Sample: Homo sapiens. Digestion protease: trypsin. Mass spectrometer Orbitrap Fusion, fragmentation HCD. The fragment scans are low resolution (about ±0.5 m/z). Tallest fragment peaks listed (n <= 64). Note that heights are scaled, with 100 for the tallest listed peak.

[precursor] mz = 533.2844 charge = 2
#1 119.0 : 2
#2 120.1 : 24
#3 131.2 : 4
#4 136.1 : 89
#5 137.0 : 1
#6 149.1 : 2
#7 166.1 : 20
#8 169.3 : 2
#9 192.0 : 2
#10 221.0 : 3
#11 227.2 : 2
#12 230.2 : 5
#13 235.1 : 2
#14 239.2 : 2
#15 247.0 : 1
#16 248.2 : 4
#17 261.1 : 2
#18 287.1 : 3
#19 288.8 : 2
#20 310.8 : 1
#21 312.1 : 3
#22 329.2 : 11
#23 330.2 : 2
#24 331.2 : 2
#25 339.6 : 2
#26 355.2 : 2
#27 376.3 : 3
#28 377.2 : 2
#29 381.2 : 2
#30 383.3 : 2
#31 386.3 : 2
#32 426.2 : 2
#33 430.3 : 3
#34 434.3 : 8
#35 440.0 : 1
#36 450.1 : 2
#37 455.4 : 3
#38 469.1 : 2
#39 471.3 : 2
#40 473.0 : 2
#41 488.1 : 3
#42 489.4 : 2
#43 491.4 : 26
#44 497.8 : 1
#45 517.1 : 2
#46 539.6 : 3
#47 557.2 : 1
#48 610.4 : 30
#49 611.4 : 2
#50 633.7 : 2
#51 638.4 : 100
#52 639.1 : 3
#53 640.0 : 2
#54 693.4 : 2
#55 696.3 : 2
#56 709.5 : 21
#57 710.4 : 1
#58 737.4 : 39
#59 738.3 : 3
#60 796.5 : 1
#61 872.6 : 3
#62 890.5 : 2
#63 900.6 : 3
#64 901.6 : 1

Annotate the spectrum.
166.1	y1
329.2	y2
287.1	b1
434.3	b2
491.4	b3
638.4	b4
737.4	b5
900.6	b6
149.1	y1-NH3
312.1	y2-NH3
709.5	a5
872.6	a6
120.1	Imm-F
136.1	Imm-Y
738.3	b5 iso1
901.6	b6 iso1

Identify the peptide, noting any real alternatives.
(+229.16)-GFGFVYF
How sure: 99%

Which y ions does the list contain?
y1 and y2.

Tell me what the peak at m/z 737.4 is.
The annotation at m/z 737.4 is b5, which stands for the first 5 residues (GFGFV), charge 1+.

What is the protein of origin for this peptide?
Heterogeneous nuclear ribonucleoprotein A0 (HNRNPA0, Q13151), residues 140 to 146.

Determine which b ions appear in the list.
b1, b2, b3, b4, b5 and b6.